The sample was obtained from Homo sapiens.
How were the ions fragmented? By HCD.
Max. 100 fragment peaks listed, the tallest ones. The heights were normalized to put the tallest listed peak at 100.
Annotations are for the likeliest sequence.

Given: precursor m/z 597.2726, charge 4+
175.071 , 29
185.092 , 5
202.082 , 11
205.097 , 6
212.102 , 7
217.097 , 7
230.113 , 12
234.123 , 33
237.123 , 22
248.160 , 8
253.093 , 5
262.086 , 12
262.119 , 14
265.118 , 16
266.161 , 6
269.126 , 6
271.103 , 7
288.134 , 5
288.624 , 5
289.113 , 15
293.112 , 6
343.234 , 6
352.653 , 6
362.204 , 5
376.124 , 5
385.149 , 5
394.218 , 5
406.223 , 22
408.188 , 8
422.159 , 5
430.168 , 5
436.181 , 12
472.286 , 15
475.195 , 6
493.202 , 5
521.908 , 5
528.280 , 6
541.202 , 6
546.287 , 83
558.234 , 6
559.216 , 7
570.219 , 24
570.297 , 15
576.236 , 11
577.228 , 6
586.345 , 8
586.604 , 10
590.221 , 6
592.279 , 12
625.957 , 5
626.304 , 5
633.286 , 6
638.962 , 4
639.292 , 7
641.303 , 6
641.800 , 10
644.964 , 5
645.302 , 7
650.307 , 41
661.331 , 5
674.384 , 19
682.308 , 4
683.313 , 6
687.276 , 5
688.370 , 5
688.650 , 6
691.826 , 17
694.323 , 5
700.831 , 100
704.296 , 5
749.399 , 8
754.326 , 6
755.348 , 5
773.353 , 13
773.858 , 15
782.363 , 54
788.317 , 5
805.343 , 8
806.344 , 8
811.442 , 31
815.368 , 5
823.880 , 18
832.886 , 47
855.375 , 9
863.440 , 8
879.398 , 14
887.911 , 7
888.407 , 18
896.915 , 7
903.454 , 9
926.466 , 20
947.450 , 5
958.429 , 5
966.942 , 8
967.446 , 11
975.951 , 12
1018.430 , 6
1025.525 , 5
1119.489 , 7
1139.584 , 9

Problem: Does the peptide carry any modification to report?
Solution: Affirmative: carbamidomethylation on C11.

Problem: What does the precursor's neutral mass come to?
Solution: The calculation (m/z − 1.00728) × 4 returns 2385.061 Da.

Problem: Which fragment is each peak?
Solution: 248.160 (y(2) +TK) | 362.204 (y(3) +N) | 546.287 (y(5) +PS) | 674.384 (y(6) +K) | 811.442 (y(7) +H) | 406.223 (y(7)^2) | 926.466 (y(8) +D) | 1139.584 (y(10) +NV) | 570.297 (y(10)^2) | 650.307 (y(11)^2 +C[Carbamidomethyl]) | 700.831 (y(12)^2 +T) | 782.363 (y(13)^2 +Y) | 521.908 (y(13)^3) | 832.886 (y(14)^2 +T) | 896.915 (y(15)^2 +Q) | 975.951 (y(17)^2 +GT) | 175.071 (b(2) +SS) | 289.113 (b(3) +N) | 436.181 (b(4) +F) | 493.202 (b(5) +G) | 528.280 (y(5)-H2O) | 641.303 (y(11)-H2O^2) | 641.800 (y(11)-NH3^2) | 691.826 (y(12)-H2O^2) | 773.353 (y(13)-H2O^2) | 823.880 (y(14)-H2O^2) | 887.911 (y(15)-H2O^2) | 888.407 (y(15)-NH3^2) | 966.942 (y(17)-H2O^2) | 967.446 (y(17)-NH3^2) | 271.103 (b(3)-H2O) | 475.195 (b(5)-H2O) | 576.236 (b(6)-H2O) | 577.228 (b(6)-NH3) | 704.296 (b(7)-H2O) | 805.343 (b(8)-H2O) | 408.188 (a(4)) | 185.092 (int PS) | 202.082 (int SN) | 205.097 (int FG) | 212.102 (int TQ-H2O) | 230.113 (int TQ) | 234.123 (int NF-CO) | 237.123 (int TY-CO) | 253.093 (int DH) | 262.086 (int TC[Carbamidomethyl]) | 262.119 (int NF) | 265.118 (int TY) | 266.161 (int HK) | 773.858 (y(13)-H2O^2+i) | 806.344 (b(8)-H2O+i)

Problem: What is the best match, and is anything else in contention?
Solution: SSNFGTQTYTC[Carbamidomethyl]NVDHKPSNTK
Conf.: 99%

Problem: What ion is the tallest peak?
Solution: The peak at m/z 700.831 is assigned to y(12)^2, which represents the last 12 residues (TCNVDHKPSNTK), charge 2+.

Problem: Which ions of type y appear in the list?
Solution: y2, y3, y5, y6, y7, y8, y10, y11, y12, y13, y14, y15 and y17.

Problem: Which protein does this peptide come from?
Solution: Immunoglobulin heavy constant gamma 2 (IGHG2, P01859), residues 73 to 93.

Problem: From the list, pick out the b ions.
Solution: b2, b3, b4 and b5.